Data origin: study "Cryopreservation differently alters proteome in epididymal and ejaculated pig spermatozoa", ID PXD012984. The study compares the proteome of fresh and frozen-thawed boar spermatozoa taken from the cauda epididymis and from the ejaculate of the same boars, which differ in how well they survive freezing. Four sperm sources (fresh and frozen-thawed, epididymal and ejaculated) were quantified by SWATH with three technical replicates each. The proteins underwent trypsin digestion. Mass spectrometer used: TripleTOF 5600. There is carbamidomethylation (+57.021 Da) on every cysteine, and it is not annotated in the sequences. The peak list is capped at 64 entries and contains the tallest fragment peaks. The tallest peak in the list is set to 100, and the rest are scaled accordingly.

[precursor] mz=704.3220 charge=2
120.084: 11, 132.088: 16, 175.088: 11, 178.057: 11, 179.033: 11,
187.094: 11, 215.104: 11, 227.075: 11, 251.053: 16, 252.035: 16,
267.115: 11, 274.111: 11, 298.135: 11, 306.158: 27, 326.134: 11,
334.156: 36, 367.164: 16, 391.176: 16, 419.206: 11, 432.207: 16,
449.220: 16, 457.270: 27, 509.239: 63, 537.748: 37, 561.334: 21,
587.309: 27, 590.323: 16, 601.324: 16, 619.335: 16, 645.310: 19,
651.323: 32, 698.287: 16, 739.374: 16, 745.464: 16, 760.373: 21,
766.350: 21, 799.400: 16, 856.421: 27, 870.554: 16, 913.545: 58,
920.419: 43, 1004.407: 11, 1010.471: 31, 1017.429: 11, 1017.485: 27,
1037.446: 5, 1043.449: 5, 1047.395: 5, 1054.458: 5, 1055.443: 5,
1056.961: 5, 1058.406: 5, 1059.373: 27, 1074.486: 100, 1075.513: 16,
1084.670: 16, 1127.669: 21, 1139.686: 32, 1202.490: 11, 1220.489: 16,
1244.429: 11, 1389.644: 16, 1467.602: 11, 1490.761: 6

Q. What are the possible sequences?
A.
1. FWGPGPDAANM[+15.9949]TK [very high]

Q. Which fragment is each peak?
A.
509.239 → y4
651.323 → y6
766.350 → y7
432.207 → y8²⁺
920.419 → y9
1017.485 → y10
1074.486 → y11
537.748 → y11²⁺
334.156 → b2
391.176 → b3
799.400 → y8-CH4SO
856.421 → y9-CH4SO
306.158 → a2
367.164 → int. PGPD